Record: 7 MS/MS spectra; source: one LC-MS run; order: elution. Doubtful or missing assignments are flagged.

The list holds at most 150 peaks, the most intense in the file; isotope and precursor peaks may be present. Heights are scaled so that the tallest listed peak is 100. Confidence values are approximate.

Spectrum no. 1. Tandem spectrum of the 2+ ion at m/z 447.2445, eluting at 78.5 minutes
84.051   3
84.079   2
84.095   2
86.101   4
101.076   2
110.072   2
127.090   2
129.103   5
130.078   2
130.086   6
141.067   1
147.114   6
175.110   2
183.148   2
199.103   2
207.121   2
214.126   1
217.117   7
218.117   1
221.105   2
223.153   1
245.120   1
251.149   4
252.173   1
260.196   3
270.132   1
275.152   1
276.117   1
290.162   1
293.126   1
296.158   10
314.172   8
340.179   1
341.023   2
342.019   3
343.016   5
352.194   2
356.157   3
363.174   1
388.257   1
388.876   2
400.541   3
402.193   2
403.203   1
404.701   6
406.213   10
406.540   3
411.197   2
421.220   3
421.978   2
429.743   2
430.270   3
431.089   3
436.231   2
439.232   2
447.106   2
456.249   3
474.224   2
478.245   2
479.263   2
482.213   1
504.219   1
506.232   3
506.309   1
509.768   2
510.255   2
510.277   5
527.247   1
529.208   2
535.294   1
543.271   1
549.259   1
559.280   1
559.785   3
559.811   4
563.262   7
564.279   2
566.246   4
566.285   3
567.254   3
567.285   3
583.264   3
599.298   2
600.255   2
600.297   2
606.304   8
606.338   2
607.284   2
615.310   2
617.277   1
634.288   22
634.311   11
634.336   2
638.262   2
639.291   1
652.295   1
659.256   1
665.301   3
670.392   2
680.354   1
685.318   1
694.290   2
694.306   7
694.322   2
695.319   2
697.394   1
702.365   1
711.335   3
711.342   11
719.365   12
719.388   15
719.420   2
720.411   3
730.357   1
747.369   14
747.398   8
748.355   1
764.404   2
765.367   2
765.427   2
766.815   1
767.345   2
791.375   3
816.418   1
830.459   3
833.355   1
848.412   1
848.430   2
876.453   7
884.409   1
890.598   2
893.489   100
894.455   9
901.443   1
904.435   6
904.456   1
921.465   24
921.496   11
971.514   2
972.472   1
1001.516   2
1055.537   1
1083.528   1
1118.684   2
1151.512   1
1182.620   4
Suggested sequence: not identified

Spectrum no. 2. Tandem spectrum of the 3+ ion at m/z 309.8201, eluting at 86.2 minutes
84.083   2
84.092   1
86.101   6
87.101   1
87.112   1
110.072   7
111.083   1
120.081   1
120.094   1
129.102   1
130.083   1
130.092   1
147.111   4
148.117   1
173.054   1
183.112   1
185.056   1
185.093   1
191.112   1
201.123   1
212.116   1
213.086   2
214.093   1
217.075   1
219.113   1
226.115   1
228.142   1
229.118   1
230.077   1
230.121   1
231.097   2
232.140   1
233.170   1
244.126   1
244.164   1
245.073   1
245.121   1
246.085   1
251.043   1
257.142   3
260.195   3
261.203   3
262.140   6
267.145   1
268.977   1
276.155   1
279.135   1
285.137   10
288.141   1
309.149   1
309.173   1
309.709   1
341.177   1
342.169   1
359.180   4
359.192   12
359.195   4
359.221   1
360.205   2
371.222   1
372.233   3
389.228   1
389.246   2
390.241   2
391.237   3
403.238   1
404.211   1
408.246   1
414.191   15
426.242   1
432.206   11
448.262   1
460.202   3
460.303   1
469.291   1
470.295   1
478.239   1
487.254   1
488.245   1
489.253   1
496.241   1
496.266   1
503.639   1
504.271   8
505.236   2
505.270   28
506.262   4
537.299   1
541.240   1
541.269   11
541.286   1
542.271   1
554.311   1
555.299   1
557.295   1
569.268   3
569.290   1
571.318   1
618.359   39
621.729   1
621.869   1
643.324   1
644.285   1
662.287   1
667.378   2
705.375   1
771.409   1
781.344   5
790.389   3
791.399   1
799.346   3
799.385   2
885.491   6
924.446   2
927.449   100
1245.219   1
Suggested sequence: HFFHPDK, 99%
Error: -1.5 ppm
Bonds covered: 6 of 6
Order taken from the database: none
Fragment assignments: 147.111 y1 +K, 262.140 y2 +D, 359.192 y3 +P, 643.324 y5 +FH, 790.389 y6 +F, 285.137 b2 +HF, 432.206 b3 +F, 569.268 b4 +H, 781.344 b6 +PD, 129.102 y1-H2O, 244.126 y2-H2O, 341.177 y3-H2O, 342.169 y3-NH3, 478.239 y4-H2O, 414.191 b3-H2O, 257.142 a2, 404.211 a3, 541.269 a4, 927.449 precursor, 110.072 imm H, 120.081 imm F, 148.117 y1 iso1, 542.271 a4 iso1, 791.399 y6 iso1

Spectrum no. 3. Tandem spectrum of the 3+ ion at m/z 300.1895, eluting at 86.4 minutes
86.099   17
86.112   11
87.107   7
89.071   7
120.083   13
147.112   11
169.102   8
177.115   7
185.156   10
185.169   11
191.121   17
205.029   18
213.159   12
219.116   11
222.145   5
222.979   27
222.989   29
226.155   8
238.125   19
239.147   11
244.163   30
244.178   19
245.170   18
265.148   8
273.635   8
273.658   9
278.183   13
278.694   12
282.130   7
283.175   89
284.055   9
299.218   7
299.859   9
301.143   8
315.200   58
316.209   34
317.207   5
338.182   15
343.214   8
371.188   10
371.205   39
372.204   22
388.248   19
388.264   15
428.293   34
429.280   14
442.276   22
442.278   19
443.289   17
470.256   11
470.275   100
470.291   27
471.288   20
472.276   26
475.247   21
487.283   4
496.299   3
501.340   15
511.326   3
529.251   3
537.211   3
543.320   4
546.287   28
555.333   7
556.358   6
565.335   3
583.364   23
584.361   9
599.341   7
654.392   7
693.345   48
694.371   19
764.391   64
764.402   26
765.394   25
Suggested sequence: VRDVIAPK at M+1, 98%
Bonds covered: 5 of 7
Order taken from the database: V1-D3
Fragment assignments: 147.112 y1 +K, 244.163 y2 +P, 315.200 y3 +A, 428.293 y4 +I, 371.205 b3 +VRD, 470.275 b4 +V, 583.364 b5 +I, 654.392 b6 +A, 226.155 y2-H2O, 239.147 b2-NH3, 565.335 b5-H2O, 283.175 b5-H2O²⁺, 343.214 a3, 442.278 a4, 86.099 imm L/I, 584.361 b5 iso1

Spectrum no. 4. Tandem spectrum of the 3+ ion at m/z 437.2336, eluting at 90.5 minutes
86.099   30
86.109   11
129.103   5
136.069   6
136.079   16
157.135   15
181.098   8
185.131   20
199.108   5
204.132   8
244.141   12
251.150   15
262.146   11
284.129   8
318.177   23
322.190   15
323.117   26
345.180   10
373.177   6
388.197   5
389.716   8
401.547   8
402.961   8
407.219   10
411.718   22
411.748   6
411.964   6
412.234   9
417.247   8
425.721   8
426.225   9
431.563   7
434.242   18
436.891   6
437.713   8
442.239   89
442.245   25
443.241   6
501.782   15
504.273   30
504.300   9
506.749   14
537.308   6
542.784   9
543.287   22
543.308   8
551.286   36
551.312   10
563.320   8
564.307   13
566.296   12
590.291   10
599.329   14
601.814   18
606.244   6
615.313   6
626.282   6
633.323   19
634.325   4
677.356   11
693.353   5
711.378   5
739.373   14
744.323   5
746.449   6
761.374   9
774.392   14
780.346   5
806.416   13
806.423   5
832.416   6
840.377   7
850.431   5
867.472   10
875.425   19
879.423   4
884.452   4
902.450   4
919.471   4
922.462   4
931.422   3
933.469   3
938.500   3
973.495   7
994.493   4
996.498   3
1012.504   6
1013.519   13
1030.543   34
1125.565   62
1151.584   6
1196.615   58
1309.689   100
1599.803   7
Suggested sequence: unidentified

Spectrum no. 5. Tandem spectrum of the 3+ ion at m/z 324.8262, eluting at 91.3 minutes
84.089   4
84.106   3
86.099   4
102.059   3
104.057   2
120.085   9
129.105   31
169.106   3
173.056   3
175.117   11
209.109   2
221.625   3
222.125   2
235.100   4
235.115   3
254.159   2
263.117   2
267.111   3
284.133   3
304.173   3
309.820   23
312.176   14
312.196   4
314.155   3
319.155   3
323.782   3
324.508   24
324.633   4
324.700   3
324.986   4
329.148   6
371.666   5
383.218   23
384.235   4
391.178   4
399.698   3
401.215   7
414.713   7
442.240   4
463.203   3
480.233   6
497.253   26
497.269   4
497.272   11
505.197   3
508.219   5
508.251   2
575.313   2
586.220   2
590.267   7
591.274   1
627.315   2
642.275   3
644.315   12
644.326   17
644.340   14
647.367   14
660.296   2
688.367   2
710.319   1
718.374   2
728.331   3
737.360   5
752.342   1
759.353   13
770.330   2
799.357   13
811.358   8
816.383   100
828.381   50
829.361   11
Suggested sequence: [+57.0215]-VGDFNAHR, 75%; or another sequence or form, 25%
Fragment assignments: 175.117 y1 +R, 312.176 y2 +H, 383.218 y3 +A, 497.253 y4 +N, 644.326 y5 +F, 759.353 y6 +D, 816.383 y7 +G, 329.148 b3 +[+57.0215]-VGD, 590.267 b5 +FN, 480.233 y4-NH3, 314.155 y5-NH3²⁺, 371.666 y6-NH3²⁺, 799.357 y7-NH3, 129.105 a1, 319.155 precursor-NH3³⁺, 173.056 int. GD, 591.274 b5 iso1

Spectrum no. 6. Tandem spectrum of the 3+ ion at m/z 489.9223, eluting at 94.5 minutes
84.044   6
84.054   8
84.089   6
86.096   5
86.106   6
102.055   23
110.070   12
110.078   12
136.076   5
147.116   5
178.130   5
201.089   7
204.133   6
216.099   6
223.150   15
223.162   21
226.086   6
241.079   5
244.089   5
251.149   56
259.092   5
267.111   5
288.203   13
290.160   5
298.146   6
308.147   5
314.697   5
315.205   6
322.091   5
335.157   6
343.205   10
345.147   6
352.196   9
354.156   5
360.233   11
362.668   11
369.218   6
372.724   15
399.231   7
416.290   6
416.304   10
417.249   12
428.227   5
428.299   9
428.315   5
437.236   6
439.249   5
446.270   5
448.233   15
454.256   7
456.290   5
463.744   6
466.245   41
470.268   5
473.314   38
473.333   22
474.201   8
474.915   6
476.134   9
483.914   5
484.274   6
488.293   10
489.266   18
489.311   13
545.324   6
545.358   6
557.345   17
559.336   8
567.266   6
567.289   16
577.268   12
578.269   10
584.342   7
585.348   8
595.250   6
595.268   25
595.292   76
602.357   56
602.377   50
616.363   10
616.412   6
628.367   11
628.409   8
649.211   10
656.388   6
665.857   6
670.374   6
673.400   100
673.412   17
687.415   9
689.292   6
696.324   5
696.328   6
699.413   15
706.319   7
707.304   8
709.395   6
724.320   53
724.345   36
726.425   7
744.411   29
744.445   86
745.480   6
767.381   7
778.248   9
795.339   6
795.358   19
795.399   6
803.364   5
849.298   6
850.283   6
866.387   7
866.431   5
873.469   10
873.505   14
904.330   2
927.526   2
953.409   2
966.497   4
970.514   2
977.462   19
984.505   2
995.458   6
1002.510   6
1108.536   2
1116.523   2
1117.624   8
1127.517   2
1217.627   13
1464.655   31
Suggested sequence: unknown

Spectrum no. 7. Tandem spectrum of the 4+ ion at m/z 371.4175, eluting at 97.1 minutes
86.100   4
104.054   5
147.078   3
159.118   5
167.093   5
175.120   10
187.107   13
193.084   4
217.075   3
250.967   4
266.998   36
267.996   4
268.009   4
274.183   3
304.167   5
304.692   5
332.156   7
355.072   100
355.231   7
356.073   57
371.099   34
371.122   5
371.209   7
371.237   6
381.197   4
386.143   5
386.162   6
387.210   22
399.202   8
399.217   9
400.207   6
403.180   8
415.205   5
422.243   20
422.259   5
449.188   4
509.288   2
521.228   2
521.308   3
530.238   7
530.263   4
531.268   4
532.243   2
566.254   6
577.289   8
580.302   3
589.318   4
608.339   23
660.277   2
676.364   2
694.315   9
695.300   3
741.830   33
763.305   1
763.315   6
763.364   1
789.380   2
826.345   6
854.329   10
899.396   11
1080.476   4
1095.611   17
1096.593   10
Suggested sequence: [+57.0215]-HHAYQC[+57.0215]VMSHR, 30%; or another sequence or form, 70%
Fragment assignments: 175.120 y1 +R, 399.217 y3 +SH, 1080.476 y8, 403.180 b3 +[+57.0215]-HHA, 566.254 b4 +Y, 694.315 b5 +Q, 854.329 b6 +C[+57.0215], 381.197 y3-H2O, 899.396 y7-H2O, 167.093 a1, 826.345 a6, 741.830 precursor²⁺, 104.054 imm M

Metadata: Recorded for this sample: organism: Helicobacter pylori. The peptides result from digestion with trypsin.